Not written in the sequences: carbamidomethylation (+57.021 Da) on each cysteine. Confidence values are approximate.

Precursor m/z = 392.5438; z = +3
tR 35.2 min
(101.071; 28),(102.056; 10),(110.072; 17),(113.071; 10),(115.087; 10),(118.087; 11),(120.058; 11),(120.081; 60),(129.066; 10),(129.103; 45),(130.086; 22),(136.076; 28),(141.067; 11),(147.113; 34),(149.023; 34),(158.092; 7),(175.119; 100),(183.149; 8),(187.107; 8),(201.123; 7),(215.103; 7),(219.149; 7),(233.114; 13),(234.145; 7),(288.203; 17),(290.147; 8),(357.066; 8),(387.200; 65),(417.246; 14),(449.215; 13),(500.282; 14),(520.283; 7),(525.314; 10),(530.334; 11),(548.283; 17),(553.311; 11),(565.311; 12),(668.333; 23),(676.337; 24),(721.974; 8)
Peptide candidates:
1. YREVQLPDR, 99%
Elemental formula: C51H82N16O16; Monoisotopic mass: 1174.6095 Da; Precursor error: +0.1 ppm; Matched intensity: 41%; Bonds covered: 6 of 8; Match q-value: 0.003; Taxon: Mus musculus; Residues the ladder does not order: Y1-E3
Fragment matches: 101.071 imm. Q | 102.056 imm. E | 136.076 imm. Y | 158.092 y_1-NH3 | 175.119 y_1 | 290.147 y_2 | 387.200 y_3 | 449.215 b_3 | 500.282 y_4 | 548.283 b_4 | 676.337 b_5

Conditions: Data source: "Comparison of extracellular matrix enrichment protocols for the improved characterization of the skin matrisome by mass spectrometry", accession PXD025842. organism=Mus musculus. Skin fractionated by sequential buffers; 10 µg soluble protein or 5 mg pellet reduced, alkylated, PNGase-F deglycosylated, Lys-C/trypsin digested, C18 desalted; LC-MS/MS on Q Exactive HF. Recorded for this sample: material: back skin; extract: enzymatic decellularization (phospholipase A2). Protein digestion was performed with trypsin. MS used: Q Exactive HF.